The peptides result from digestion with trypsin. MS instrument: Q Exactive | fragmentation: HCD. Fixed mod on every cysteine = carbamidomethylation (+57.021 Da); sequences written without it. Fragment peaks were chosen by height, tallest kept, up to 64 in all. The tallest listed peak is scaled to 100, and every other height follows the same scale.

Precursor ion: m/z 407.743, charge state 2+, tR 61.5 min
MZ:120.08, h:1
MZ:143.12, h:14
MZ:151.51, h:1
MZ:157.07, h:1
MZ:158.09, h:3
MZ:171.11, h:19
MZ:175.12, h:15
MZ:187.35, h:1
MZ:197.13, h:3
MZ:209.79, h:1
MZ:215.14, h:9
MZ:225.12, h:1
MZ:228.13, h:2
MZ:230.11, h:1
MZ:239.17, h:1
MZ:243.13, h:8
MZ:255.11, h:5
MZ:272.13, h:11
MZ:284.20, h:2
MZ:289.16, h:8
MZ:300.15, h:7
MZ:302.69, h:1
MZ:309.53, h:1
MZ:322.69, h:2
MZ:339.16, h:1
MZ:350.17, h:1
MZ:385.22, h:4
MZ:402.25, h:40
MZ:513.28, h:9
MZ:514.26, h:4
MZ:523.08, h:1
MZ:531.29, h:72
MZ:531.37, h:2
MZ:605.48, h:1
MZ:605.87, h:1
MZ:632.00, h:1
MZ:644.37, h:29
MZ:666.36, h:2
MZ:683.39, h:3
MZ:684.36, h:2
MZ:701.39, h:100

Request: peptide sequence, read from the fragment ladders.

For the precursor at m/z 407.743 in charge state 2+, the neutral mass is 813.471 Da.

The y series goes from the C-terminus, and its starting value is water plus a proton (19.018):
y1 175.12: +156.10 = R
y2 289.16: +114.04 = N
y3 402.25: +113.09 = L/I
y4 531.29: +129.04 = E
y5 644.37: +113.08 = L/I
y6 701.39: +57.02 = G
What remains between the final y ion and the whole peptide (MH+)? 113.09 = L/I

Start at 1.007 (a proton) and follow the b series from the N-terminus:
b2 171.11: +170.10 = possibly A + V, or G + L/I (order not shown)
b3 284.20: +113.09 = L/I

The peptide in the match is LGIEINR, at 813.471 Da by calculation. The mass differences alone cannot distinguish L from I.

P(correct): 99%
Marked peaks:
- 143.12: a2
- 158.09: y1-NH3
- 171.11: b2
- 175.12: y1
- 215.14: internal-IE-CO
- 225.12: internal-IE-H2O
- 228.13: internal-IN
- 243.13: internal-IE
- 272.13: y2-NH3
- 284.20: b3
- 289.16: y2
- 300.15: internal-GIE
- 322.69: y5(2+)
- 385.22: y3-NH3
- 402.25: y3
- 513.28: y4-H2O
- 514.26: y4-NH3
- 531.29: y4
- 644.37: y5
- 684.36: y6-NH3
- 701.39: y6